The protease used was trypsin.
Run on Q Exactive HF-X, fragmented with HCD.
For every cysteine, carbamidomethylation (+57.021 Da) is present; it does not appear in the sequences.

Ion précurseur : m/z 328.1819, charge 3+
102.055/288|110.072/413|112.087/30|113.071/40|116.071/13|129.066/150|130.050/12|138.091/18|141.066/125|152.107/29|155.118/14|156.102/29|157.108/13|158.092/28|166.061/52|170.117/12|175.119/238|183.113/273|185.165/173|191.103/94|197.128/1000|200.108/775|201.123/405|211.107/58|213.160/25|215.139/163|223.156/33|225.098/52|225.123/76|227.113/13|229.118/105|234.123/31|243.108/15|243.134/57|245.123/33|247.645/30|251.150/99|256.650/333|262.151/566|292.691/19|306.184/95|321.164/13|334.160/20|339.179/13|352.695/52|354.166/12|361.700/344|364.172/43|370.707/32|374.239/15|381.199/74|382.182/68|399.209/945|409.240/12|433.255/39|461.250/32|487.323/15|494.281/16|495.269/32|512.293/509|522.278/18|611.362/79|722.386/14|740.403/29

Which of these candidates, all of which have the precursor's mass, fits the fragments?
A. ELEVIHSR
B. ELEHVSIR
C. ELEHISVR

ELEVIHSR, labeled A. A count of matched b and y ions gives 11 for A, 6 for B and 6 for C.

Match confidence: 99%
Peak annotations:
a(1) 102.055
imm. H 110.072
imm. R-NH3 112.087
y(1)-H2O 157.108
y(1)-NH3 158.092
y(1) 175.119
internal VI-CO 185.165
y(3)-H2O++ 191.103
y(3)++ 200.108
internal EV-CO 201.123
internal EV-H2O 211.107
internal VI 213.160
a(2) 215.139
internal IH-CO 223.156
internal HS 225.098
b(2)-H2O 225.123
internal EV 229.118
b(2) 243.134
y(2)-NH3 245.123
y(4)-H2O++ 247.645
internal IH 251.150
y(4)++ 256.650
y(2) 262.151
y(5)++ 306.184
b(3)-H2O 354.166
y(6)-H2O++ 361.700
y(6)++ 370.707
y(3)-H2O 381.199
y(3)-NH3 382.182
y(3) 399.209
y(4)-H2O 494.281
y(4)-NH3 495.269
y(4) 512.293
y(5) 611.362
y(6) 740.403